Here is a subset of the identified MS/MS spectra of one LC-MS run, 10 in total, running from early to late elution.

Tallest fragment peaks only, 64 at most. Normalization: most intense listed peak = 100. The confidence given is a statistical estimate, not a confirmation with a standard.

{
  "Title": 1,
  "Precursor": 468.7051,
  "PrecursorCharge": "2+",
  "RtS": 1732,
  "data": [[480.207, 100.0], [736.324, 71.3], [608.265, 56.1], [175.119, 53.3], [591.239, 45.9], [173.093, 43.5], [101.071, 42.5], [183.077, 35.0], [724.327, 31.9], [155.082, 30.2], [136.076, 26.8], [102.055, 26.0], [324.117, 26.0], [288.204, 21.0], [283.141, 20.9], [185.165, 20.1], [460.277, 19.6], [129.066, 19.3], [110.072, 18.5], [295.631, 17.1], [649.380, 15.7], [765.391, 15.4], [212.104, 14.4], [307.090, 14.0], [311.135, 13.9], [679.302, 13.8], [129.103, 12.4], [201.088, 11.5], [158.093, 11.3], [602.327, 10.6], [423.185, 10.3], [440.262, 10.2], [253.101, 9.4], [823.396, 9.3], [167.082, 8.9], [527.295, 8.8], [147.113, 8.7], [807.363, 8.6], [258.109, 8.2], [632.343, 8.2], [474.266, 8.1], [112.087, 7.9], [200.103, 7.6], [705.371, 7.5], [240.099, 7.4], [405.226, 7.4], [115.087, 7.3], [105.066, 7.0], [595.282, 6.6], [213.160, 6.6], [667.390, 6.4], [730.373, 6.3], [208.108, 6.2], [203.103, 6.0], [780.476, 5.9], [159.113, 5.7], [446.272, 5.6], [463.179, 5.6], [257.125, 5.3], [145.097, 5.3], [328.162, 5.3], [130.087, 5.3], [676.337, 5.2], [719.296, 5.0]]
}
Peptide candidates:
1) EAGAQGVC[+45.9877]R: 0.90
Peaks accounted for: 175.119 y1; 324.117 y2; 423.185 y3; 480.207 y4; 608.265 y5; 679.302 y6; 736.324 y7; 807.363 y8; 201.088 b2; 258.109 b3; 158.093 y1-NH3; 307.090 y2-NH3; 463.179 y4-NH3; 591.239 y5-NH3; 719.296 y7-NH3; 183.077 b2-H2O; 240.099 b3-H2O; 311.135 b4-H2O; 595.282 b7-H2O; 102.055 a1; 173.093 a2; 129.066 int. AG; 200.103 int. AQ; 257.125 int. GAQ; 328.162 int. AGAQ; 101.071 imm. Q; 112.087 imm. R-NH3

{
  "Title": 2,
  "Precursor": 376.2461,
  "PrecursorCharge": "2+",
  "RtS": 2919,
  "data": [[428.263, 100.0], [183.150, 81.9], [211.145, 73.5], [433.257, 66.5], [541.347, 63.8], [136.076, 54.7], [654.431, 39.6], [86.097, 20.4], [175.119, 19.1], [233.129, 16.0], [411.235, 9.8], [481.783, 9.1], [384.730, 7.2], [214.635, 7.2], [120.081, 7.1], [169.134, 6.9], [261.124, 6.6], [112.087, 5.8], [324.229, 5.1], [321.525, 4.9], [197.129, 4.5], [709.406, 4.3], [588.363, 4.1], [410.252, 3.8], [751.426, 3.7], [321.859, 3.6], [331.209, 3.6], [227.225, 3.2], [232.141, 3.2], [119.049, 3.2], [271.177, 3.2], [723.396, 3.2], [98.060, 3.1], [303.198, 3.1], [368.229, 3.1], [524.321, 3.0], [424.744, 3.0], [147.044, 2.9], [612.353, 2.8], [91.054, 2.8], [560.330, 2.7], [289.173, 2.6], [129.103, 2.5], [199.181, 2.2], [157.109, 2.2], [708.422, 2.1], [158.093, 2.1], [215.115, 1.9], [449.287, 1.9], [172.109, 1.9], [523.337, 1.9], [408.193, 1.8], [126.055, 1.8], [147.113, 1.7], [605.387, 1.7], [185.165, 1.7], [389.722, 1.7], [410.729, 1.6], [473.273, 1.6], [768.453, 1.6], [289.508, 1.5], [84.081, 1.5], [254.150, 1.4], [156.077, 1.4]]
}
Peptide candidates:
1) PLLPVGR: 0.99
Modified residues: none
Chemical formula: C35H62N10O8
Share of listed intensity explained: 64%
Peaks accounted for: 175.119 y1; 232.141 y2; 331.209 y3; 428.263 y4; 214.635 y4++; 541.347 y5; 271.177 y5++; 654.431 y6; 211.145 b2; 324.229 b3; 157.109 y1-H2O; 158.093 y1-NH3; 215.115 y2-NH3; 410.252 y4-H2O; 411.235 y4-NH3; 524.321 y5-NH3; 183.150 a2; 169.134 int. PV-CO; 197.129 int. PV; 254.150 int. PVG; 86.097 imm. L/I; 112.087 imm. R-NH3

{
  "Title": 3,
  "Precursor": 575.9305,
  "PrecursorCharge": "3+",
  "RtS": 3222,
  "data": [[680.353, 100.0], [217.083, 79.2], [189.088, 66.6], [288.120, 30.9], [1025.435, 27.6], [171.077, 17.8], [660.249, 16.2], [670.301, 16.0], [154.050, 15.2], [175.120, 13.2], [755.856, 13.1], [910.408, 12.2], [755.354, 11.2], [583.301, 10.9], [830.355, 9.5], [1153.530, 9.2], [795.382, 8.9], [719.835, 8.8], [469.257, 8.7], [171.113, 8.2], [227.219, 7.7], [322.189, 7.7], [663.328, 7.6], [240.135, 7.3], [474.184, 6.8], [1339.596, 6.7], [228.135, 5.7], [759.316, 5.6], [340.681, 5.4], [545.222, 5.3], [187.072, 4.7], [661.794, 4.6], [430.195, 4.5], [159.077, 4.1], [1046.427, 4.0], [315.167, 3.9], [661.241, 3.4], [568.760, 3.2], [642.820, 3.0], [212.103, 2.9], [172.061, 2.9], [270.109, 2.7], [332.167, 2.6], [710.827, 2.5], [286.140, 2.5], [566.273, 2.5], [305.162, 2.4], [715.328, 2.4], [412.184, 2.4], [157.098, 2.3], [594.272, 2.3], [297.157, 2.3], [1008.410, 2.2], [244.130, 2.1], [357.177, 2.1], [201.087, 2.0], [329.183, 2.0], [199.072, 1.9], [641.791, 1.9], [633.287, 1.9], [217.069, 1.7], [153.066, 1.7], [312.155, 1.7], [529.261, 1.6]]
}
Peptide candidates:
1) SEAVGEKDDDPNFFR: 0.99
Modified residues: none
Chemical formula: C74H108N20O28
Share of listed intensity explained: 83%
Organism: Danio rerio
Specificity: one end was not made by the enzyme
Peaks accounted for: 175.120 y1; 322.189 y2; 469.257 y3; 583.301 y4; 680.353 y5; 340.681 y5++; 795.382 y6; 910.408 y7; 1025.435 y8; 1153.530 y9; 641.791 y10++; 1339.596 y11; 670.301 y11++; 719.835 y12++; 755.354 y13++; 217.083 b2; 288.120 b3; 1046.427 b10; 305.162 y2-NH3; 566.273 y4-NH3; 663.328 y5-NH3; 332.167 y5-NH3++; 1008.410 y8-NH3; 568.760 y9-NH3++; 661.794 y11-NH3++; 710.827 y12-H2O++; 199.072 b2-H2O; 270.109 b3-H2O; 189.088 a2; 157.098 int. VG; 159.077 int. GE-CO; 171.113 int. AV; 187.072 int. GE; 201.087 int. EA; 212.103 int. PN; 228.135 int. AVG; 244.130 int. KD; 286.140 int. VGE; 297.157 int. GEK-H2O; 315.167 int. GEK; 357.177 int. EAVG; 430.195 int. GEKD; 474.184 int. KDDD; 755.856 y13++ isotope

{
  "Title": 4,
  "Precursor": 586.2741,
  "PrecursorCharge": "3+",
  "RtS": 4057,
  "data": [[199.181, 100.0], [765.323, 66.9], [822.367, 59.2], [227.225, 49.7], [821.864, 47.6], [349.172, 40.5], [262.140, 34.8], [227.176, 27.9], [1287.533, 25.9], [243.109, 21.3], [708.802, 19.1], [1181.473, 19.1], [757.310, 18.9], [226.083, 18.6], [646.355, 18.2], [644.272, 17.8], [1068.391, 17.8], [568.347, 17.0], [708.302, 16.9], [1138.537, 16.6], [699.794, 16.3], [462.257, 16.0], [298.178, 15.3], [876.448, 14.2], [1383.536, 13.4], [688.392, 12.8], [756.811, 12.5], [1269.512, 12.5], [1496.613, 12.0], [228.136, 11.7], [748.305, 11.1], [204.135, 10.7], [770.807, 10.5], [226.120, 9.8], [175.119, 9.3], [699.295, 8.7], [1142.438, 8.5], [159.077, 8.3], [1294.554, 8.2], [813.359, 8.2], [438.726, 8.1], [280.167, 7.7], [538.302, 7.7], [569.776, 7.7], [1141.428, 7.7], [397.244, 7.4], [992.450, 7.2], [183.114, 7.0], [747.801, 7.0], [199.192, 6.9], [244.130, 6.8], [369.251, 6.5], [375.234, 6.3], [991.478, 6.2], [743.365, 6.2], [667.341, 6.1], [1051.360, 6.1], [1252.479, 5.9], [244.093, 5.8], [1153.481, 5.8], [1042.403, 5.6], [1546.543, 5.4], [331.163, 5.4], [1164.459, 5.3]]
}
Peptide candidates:
1) ILNQC[+45.9877]FDREELSDK with an M+1 precursor: 0.90
Organism: Danio rerio
Peaks accounted for: 262.140 y2; 349.172 y3; 462.257 y4; 876.448 y7; 438.726 y7++; 991.478 y8; 1138.537 y9; 569.776 y9++; 1287.533 y10; 644.272 y10++; 708.302 y11++; 765.323 y12++; 821.864 y13++; 227.176 b2; 1294.554 b10; 244.130 y2-H2O; 331.163 y3-H2O; 1269.512 y10-H2O; 699.295 y11-H2O++; 699.794 y11-NH3++; 756.811 y12-NH3++; 813.359 y13-NH3++; 199.181 a2; 228.136 int. LN; 243.109 int. NQ; 708.802 y11++ isotope; 757.310 y12-NH3++ isotope; 822.367 y13++ isotope

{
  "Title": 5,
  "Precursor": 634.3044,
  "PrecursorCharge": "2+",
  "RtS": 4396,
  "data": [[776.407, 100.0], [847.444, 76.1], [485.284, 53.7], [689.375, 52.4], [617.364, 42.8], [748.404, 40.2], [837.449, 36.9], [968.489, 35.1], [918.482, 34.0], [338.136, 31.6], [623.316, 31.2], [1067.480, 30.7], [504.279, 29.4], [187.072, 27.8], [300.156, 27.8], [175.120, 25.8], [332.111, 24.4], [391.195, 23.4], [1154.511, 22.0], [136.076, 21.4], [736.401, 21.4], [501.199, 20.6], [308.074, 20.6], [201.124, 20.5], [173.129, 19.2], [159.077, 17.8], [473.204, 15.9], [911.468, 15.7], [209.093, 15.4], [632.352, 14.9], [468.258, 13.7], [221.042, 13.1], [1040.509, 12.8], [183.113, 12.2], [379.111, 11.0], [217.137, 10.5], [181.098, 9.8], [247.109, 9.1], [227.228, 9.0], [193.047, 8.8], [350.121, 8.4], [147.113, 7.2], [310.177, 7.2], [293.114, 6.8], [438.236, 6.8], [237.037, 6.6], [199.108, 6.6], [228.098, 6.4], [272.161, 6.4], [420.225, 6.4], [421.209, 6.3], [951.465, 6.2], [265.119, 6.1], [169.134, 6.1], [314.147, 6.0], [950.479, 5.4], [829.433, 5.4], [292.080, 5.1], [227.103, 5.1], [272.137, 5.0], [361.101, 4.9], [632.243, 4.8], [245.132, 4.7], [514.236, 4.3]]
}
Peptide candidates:
1) EPEYMLLSER with an M+1 precursor: 0.90
Modified residues: none
Chemical formula: C55H87N13O19S
Share of listed intensity explained: 25%
Organism: Danio rerio
Peaks accounted for: 175.120 y1; 391.195 y3; 504.279 y4; 617.364 y5; 748.404 y6; 911.468 y7; 1040.509 y8; 227.103 b2; 209.093 b2-H2O; 338.136 b3-H2O; 501.199 b4-H2O; 632.243 b5-H2O; 199.108 a2; 136.076 imm. Y

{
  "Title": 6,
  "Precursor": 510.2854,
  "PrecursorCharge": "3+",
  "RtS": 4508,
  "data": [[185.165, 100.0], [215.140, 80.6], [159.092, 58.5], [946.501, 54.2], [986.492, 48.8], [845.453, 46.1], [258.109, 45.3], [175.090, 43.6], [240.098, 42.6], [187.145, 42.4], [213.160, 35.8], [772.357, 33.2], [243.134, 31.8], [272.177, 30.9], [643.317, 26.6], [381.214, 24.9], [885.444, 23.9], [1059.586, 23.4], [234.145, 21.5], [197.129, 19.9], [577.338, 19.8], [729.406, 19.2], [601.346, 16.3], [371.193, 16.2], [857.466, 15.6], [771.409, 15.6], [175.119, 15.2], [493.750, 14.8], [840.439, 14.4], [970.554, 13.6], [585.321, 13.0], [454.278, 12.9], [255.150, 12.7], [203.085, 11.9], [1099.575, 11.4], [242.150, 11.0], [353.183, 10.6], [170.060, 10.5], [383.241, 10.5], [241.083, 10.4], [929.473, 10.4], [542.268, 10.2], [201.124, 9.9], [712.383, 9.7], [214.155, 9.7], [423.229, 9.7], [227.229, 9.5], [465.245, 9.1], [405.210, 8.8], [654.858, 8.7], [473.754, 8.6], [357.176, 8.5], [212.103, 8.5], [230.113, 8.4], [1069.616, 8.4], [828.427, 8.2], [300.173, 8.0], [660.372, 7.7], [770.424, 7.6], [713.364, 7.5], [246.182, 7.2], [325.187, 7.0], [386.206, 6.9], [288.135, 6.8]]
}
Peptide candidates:
1) VLEQLTGQT[-18.0106]PVFSK: 0.90
Modified residues: dehydration on T9
Chemical formula: C70H113N17O21
Share of listed intensity explained: 34%
Organism: Danio rerio
Peaks accounted for: 234.145 y2; 381.214 y3; 577.338 y5; 660.372 y6; 845.453 y8; 423.229 y8++; 946.501 y9; 473.754 y9++; 1059.586 y10; 213.160 b2; 770.424 y7-H2O; 771.409 y7-NH3; 386.206 y7-NH3++; 828.427 y8-NH3; 929.473 y9-NH3; 465.245 y9-NH3++; 585.321 y11-H2O++; 185.165 a2; 353.183 int. LEQ-H2O; 371.193 int. LEQ

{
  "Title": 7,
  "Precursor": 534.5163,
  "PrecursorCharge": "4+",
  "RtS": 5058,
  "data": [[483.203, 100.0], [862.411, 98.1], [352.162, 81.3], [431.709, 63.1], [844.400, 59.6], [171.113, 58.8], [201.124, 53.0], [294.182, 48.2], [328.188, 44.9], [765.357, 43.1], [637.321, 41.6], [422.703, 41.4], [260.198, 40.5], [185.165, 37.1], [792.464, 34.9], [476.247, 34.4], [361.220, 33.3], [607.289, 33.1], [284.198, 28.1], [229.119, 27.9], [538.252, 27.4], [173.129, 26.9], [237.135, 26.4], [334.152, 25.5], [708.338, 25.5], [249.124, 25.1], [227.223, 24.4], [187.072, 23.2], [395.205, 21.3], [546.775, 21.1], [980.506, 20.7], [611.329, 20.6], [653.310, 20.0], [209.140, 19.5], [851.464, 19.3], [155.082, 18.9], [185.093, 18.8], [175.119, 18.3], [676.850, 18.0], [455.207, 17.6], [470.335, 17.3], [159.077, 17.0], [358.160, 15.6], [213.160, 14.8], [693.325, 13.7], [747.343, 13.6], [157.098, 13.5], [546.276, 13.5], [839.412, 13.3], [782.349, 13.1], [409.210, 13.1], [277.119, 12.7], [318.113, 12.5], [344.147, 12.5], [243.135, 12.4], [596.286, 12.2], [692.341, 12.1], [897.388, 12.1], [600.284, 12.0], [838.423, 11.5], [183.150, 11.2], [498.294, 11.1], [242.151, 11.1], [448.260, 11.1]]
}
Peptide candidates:
1) HVDMLGEMLQEHDEPILK with an M+1 precursor: 0.99
Modified residues: none
Chemical formula: C92H148N24O30S2
Share of listed intensity explained: 28%
Organism: Danio rerio
Peaks accounted for: 260.198 y2; 470.335 y4; 851.464 y7; 980.506 y8; 611.329 y10++; 676.850 y11++; 237.135 b2; 352.162 b3; 483.203 b4; 596.286 b5; 653.310 b6; 782.349 b7; 546.276 y9-NH3++; 334.152 b3-H2O; 209.140 a2; 455.207 a4; 318.113 int. GEM; 546.775 y9-NH3++ isotope

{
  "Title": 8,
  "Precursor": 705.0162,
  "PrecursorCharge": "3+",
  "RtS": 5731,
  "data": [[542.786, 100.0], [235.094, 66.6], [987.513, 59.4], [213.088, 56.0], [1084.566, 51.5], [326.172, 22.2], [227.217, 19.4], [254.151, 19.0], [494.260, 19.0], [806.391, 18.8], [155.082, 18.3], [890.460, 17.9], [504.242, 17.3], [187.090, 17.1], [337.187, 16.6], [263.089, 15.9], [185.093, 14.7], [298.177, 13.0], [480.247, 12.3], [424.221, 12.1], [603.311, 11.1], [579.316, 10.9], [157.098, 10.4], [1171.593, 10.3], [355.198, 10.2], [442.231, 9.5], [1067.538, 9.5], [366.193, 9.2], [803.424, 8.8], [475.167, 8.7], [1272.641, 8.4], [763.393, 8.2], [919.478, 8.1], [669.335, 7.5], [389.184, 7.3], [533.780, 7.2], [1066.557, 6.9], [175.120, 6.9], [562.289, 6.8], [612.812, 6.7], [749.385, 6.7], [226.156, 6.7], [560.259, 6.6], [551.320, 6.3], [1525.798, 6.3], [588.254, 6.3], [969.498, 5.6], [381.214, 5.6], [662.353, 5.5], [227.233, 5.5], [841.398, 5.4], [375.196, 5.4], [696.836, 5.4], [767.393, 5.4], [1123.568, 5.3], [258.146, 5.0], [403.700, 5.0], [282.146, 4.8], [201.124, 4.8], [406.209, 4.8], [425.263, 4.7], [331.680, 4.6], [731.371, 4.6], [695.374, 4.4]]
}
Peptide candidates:
1) C[+45.9877]LPDIPGVTSPPSVTVNNEK: 0.90
Organism: Danio rerio
Peaks accounted for: 504.242 y4; 603.311 y5; 803.424 y7; 890.460 y8; 987.513 y9; 494.260 y9++; 1084.566 y10; 542.786 y10++; 1171.593 y11; 1272.641 y12; 1525.798 y15; 763.393 y15++; 263.089 b2; 475.167 b4; 588.254 b5; 841.398 b8; 258.146 y2-H2O; 187.090 y3-NH3++; 969.498 y9-H2O; 1066.557 y10-H2O; 1067.538 y10-NH3; 533.780 y10-H2O++; 235.094 a2; 560.259 a5; 155.082 int. PG; 157.098 int. GV; 185.093 int. SP; 201.124 int. VT; 213.088 int. PD; 254.151 int. PGV; 282.146 int. SPP; 326.172 int. LPD; 355.198 int. PGVT; 381.214 int. PPSV; 442.231 int. PGVTS; 480.247 int. PDIPG; 579.316 int. PDIPGV

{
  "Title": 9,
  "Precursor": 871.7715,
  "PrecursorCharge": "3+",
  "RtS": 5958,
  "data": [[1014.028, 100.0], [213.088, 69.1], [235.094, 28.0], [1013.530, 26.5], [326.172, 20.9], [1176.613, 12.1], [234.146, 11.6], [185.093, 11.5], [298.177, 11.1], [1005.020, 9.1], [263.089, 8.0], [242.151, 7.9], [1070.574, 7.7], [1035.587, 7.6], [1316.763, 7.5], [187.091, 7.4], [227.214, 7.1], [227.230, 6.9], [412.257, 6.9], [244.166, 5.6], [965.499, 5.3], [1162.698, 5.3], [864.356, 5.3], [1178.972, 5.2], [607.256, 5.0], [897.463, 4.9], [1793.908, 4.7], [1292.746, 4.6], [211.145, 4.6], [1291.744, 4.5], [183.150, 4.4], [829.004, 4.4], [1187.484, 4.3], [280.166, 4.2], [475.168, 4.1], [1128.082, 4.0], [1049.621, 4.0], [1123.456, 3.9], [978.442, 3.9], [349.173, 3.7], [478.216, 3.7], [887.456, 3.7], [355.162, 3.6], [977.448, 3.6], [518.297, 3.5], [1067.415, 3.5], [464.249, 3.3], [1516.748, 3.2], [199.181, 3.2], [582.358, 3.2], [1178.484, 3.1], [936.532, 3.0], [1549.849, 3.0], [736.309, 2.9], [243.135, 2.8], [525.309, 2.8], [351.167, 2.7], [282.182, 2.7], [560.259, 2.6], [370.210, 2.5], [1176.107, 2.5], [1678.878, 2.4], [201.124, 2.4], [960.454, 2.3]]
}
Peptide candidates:
1) C[+45.9877]LPDIPGVTRPSLQIIEQEEDSK: 0.90
Organism: Danio rerio
Peaks accounted for: 234.146 y2; 349.173 y3; 478.216 y4; 607.256 y5; 864.356 y7; 977.448 y8; 1013.530 y18++; 1176.107 y21++; 263.089 b2; 475.168 b4; 1005.020 y18-NH3++; 235.094 a2; 280.166 int. PSL-H2O; 298.177 int. PSL; 326.172 int. LPD

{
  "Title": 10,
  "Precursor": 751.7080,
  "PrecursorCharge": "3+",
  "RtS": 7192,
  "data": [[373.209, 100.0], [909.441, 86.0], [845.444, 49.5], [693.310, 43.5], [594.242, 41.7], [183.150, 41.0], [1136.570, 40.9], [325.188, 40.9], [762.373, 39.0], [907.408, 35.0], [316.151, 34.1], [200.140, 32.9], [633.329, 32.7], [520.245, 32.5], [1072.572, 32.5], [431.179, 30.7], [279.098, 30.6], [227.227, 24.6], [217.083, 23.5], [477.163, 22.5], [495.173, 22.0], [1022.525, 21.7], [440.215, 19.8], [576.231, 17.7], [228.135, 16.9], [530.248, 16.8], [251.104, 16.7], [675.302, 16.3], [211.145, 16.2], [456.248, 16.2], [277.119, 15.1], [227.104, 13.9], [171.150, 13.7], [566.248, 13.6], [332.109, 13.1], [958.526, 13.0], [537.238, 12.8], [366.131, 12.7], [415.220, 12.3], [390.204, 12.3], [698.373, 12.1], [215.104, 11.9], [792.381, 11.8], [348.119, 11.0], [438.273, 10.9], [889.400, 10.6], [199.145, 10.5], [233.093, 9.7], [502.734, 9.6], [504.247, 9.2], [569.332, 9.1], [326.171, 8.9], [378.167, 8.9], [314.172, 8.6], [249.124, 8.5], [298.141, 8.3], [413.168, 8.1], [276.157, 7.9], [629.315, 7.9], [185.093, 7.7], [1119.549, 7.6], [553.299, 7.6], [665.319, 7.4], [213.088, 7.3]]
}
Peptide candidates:
1) YDSEVVVDPINIFEIM[+15.9949]PEK: 0.99
Modified residues: oxidation on M16
Chemical formula: C102H157N21O34S
Share of listed intensity explained: 93%
Peaks accounted for: 276.157 y2; 373.209 y3; 520.245 y4; 633.329 y5; 762.373 y6; 909.441 y7; 1022.525 y8; 1136.570 y9; 279.098 b2; 366.131 b3; 495.173 b4; 594.242 b5; 693.310 b6; 792.381 b7; 907.408 b8; 456.248 y4-CH4SO; 569.332 y5-CH4SO; 698.373 y6-CH4SO; 845.444 y7-CH4SO; 958.526 y8-CH4SO; 1072.572 y9-CH4SO; 1119.549 y9-NH3; 348.119 b3-H2O; 477.163 b4-H2O; 576.231 b5-H2O; 675.302 b6-H2O; 889.400 b8-H2O; 251.104 a2; 566.248 a5; 665.319 a6; 171.150 int. VV-CO; 183.150 int. PI-CO; 185.093 int. DP-CO; 199.145 int. VV; 200.140 int. IN-CO; 211.145 int. PI; 213.088 int. DP; 215.104 int. VD; 217.083 int. SE; 227.104 int. PE; 228.135 int. IN; 249.124 int. FE-CO; 277.119 int. FE; 298.141 int. SEV-H2O; 314.172 int. VVD; 316.151 int. SEV; 325.188 int. PIN; 326.171 int. DPI; 332.109 int. DSE; 390.204 int. IFE; 415.220 int. SEVV; 431.179 int. DSEV; 438.273 int. PINI; 440.215 int. DPIN; 504.247 int. NIFE; 537.238 int. FEIM[+15.9949]

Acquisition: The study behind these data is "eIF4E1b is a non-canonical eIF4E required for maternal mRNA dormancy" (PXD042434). Organism: Danio rerio. The digesting enzyme was trypsin. Spectra were acquired by HCD fragmentation.